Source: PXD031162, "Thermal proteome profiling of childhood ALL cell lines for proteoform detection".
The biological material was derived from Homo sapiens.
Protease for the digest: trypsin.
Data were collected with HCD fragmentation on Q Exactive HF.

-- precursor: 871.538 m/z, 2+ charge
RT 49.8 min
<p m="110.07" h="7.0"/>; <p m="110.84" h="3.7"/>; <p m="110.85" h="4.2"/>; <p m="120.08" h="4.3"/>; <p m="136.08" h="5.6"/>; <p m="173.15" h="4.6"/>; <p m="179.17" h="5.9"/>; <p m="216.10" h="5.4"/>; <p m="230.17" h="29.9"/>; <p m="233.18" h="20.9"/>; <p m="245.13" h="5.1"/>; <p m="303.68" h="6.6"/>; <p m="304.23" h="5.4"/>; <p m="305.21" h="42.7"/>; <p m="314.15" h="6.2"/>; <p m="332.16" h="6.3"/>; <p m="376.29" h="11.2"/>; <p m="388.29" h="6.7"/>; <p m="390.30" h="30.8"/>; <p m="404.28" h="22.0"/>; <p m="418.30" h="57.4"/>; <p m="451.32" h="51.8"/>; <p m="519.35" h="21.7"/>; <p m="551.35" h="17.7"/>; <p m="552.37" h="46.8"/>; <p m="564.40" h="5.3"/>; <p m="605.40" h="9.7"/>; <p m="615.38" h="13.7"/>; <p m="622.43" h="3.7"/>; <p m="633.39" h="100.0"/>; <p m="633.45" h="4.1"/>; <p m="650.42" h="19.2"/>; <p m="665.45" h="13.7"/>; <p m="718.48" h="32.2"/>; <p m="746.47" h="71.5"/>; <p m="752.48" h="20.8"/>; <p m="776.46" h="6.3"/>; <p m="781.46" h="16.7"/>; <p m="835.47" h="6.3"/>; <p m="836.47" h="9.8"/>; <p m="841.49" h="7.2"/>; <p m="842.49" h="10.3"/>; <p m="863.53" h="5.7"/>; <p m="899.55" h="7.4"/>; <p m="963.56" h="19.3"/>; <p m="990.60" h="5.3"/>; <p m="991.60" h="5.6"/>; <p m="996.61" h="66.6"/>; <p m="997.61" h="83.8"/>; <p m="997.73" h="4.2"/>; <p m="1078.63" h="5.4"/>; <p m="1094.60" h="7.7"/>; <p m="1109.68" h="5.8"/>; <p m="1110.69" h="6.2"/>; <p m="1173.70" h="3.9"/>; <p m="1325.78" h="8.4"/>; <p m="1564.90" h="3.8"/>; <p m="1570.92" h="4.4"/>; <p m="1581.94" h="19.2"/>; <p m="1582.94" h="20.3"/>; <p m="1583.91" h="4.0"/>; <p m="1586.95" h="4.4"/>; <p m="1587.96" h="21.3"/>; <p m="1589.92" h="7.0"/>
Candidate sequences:
1) [+304.2071]-ITNIPFSITK[+304.2071] [confident]
Molecular formula: C69[13C]14H138N14[15N]4O21
Theoretical neutral mass: 1741.0635 Da
Intensity explained: 66%
Cleavages seen: 9 of 9
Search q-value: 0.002
Source protein: RNA-binding protein 12 (RBM12, Q9NTZ6)
Position in protein: 548-557
Taxon: Homo sapiens
Neutral mass: 1741.061 Da
Peptide ends: one end was not made by the enzyme
Order not shown by the fragments: none
Identified fragments:
imm(F): 120.08
TN internal: 216.10
PF internal: 245.13
whole tag: 305.21
PFS-18 internal: 314.15
PFS internal: 332.16
a1: 390.30
b1: 418.30
y1: 451.32
b2: 519.35
y2: 552.37
a3: 605.40
b3-18: 615.38
b3: 633.39
y3: 665.45
a4: 718.48
b4: 746.47
y4: 752.48
y5: 899.55
b6: 990.60
b6 M+1: 991.60
y6: 996.61
y6 M+1: 997.61
y7: 1109.68
y7 M+1: 1110.69